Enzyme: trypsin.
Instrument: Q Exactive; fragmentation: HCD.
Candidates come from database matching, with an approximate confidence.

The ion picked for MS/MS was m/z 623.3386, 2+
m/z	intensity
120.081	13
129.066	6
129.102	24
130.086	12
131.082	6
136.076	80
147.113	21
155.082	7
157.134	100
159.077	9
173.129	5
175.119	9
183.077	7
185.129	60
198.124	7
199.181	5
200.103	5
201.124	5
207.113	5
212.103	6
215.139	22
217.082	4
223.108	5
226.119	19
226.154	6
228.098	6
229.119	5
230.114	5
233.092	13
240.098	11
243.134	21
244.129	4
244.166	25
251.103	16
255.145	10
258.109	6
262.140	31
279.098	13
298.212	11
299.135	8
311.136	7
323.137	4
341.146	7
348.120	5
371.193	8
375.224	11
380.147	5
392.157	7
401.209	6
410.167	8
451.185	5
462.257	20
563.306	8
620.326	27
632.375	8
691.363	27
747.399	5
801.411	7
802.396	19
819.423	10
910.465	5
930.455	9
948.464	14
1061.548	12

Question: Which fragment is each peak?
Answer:
* 147.113 = y1
* 262.140 = y2
* 375.224 = y3
* 462.257 = y4
* 563.306 = y5
* 620.326 = y6
* 691.363 = y7
* 819.423 = y8
* 948.464 = y9
* 1061.548 = y10
* 185.129 = b2
* 298.212 = b3
* 129.102 = y1-H2O
* 130.086 = y1-NH3
* 244.129 = y2-H2O
* 801.411 = y8-H2O
* 802.396 = y8-NH3
* 401.209 = y8-H2O 2+
* 930.455 = y9-H2O
* 157.134 = a2
* 129.066 = int. AG
* 131.082 = int. GT-CO
* 159.077 = int. GT
* 173.129 = int. SI-CO
* 200.103 = int. QA
* 201.124 = int. SI
* 212.103 = int. AGT-H2O
* 215.139 = int. LE-CO
* 229.119 = int. ID
* 230.114 = int. AGT
* 240.098 = int. EQ-H2O
* 243.134 = int. LE
* 258.109 = int. EQ
* 371.193 = int. LEQ

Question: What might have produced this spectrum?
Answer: AILEQAGTSIDK - near certain

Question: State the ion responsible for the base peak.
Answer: m/z: 157.134 | Ion: a2 | Description: the first 2 residues (AI), charge 1+, minus CO

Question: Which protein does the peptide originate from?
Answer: Endoribonuclease L-PSP, putative (TDE_2069, Q73KZ8), residues 59 to 70.